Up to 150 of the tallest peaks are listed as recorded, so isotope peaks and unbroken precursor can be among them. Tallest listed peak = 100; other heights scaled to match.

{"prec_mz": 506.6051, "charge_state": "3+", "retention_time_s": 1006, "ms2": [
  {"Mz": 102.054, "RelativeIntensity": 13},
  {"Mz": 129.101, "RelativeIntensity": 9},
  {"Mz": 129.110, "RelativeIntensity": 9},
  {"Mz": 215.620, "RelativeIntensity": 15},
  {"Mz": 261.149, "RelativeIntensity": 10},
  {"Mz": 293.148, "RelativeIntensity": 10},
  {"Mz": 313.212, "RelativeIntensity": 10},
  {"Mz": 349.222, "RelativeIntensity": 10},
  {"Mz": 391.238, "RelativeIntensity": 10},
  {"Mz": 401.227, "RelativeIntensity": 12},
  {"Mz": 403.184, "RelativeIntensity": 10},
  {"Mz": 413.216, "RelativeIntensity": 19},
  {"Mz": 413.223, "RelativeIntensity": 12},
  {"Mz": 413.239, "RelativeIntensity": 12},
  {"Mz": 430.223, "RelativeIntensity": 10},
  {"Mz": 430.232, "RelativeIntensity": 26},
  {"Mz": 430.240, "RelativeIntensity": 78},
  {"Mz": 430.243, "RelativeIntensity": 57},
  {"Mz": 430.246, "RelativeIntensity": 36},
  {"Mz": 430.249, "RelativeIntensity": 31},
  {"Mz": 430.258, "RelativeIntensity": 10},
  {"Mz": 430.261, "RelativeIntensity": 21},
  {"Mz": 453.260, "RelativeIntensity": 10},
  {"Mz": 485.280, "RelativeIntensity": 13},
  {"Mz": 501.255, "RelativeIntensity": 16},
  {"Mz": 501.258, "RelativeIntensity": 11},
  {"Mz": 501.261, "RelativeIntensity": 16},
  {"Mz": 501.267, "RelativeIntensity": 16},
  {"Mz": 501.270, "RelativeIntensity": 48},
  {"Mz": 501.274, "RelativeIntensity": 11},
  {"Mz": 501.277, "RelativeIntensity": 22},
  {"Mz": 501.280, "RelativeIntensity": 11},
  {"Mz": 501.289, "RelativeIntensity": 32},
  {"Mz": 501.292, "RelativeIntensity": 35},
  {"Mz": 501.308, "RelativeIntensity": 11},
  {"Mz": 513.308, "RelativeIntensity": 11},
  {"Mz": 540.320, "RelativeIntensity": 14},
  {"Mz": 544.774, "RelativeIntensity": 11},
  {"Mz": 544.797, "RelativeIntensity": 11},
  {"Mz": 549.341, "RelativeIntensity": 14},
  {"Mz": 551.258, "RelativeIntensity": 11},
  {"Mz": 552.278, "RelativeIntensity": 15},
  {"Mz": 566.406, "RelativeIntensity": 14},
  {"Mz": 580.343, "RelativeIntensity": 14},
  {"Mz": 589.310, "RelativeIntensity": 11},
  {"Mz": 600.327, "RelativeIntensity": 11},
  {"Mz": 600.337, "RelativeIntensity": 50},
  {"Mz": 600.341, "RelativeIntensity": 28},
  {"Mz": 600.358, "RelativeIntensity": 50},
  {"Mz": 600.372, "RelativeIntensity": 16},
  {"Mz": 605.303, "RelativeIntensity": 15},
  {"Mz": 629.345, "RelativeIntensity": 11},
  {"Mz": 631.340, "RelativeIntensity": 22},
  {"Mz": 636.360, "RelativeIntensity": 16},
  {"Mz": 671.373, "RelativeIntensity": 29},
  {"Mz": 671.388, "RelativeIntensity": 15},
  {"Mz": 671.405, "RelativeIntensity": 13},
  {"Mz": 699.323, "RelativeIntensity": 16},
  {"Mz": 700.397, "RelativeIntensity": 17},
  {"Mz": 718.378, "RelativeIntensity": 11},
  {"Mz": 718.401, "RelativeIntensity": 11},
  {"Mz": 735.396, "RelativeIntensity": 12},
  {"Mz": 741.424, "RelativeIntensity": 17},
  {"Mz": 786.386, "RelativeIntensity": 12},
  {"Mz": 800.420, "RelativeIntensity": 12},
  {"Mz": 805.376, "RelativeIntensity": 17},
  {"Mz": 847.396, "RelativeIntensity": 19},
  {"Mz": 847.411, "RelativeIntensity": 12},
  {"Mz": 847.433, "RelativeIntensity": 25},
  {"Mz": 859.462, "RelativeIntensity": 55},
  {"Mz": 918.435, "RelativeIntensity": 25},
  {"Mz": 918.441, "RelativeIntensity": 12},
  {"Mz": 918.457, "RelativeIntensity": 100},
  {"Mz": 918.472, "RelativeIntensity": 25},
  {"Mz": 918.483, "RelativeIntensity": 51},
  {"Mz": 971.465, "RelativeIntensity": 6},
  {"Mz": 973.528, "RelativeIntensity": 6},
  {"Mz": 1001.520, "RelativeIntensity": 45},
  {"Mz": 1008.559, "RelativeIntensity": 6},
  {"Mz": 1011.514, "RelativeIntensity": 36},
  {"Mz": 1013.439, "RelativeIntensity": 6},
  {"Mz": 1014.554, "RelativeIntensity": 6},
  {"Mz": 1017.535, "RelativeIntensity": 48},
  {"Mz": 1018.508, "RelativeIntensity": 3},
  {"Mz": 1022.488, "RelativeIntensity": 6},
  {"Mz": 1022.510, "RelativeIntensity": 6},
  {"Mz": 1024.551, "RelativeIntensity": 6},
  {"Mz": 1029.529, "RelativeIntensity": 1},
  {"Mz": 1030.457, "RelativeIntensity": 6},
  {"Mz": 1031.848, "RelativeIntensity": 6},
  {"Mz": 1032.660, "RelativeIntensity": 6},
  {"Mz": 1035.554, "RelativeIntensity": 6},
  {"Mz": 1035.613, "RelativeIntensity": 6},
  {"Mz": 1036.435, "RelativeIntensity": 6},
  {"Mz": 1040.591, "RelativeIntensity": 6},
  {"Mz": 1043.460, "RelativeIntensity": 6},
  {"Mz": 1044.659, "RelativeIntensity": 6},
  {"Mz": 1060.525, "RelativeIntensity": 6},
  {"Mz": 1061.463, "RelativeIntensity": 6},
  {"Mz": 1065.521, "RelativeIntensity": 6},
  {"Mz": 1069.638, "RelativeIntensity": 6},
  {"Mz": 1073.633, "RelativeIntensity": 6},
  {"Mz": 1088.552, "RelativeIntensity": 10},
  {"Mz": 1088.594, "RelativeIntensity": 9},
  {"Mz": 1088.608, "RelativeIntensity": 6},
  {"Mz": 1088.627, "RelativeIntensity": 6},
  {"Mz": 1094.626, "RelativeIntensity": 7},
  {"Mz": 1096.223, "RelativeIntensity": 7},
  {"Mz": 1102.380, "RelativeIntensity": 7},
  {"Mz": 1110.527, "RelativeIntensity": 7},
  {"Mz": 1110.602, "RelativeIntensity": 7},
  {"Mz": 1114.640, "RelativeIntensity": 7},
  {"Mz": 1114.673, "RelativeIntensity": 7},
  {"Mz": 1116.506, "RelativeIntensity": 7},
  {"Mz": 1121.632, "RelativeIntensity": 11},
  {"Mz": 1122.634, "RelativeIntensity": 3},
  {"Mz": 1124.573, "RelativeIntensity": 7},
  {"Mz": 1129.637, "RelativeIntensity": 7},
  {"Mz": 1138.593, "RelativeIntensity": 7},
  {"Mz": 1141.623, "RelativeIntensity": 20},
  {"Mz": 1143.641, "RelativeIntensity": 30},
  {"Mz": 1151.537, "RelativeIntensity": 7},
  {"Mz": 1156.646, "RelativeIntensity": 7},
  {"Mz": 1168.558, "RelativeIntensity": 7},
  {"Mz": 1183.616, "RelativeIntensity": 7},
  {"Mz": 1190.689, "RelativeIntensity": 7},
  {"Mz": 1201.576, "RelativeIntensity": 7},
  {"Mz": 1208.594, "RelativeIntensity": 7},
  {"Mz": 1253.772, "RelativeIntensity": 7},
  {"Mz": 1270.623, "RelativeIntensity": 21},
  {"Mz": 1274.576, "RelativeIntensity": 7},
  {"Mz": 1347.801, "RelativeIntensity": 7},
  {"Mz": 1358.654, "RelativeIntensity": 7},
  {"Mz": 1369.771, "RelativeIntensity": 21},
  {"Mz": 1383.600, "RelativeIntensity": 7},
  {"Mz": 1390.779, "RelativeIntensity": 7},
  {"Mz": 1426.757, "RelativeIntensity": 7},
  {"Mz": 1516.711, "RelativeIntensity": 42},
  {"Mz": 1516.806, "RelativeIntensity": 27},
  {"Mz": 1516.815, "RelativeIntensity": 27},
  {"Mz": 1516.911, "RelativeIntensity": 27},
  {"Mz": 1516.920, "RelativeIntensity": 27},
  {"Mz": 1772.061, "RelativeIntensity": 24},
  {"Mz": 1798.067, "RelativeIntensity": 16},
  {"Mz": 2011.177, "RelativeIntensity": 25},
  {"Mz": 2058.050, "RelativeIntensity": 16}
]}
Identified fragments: 102.054 = imm. E; 215.620 = y4^2; 413.216 = y4-17; 430.240 = y4; 501.277 = y5; 544.797 = b10^2; 600.341 = y6; 631.340 = b5; 671.388 = y7; 718.378 = b6; 800.420 = y8; 847.433 = b7; 918.457 = b8; 1017.535 = b9; 1088.552 = b10
Hits:
1. M[+15.9949]KLEISEAVAPGTR (probable, 90%)
Modified residues: oxidation on M1
Monoisotopic mass: 1516.7919 Da
Matched intensity: 18%
Organism: Homo sapiens
Residues whose order the peaks leave open: M1-I5, P11-R14

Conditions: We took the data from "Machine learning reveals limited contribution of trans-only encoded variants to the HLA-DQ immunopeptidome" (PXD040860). The sample analysed here came from Homo sapiens. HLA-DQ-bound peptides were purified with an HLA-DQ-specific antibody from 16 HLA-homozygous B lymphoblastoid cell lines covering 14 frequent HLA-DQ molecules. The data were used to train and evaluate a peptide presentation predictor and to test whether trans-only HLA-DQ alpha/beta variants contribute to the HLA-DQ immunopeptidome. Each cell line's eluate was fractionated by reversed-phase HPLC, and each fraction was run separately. Sample details: run type: fraction series; strain: IHW09043; material: HLA-homozygous B lymphoblastoid cells; medium: RPMI with 15% fetal bovine serum and sodium pyruvate; extract: HLA-DQ-bound peptides (SPVL3 antibody affinity eluate); fraction: RP-HPLC fraction 20. These are peptides measured without any protease digest. Spectra from TripleTOF 5600.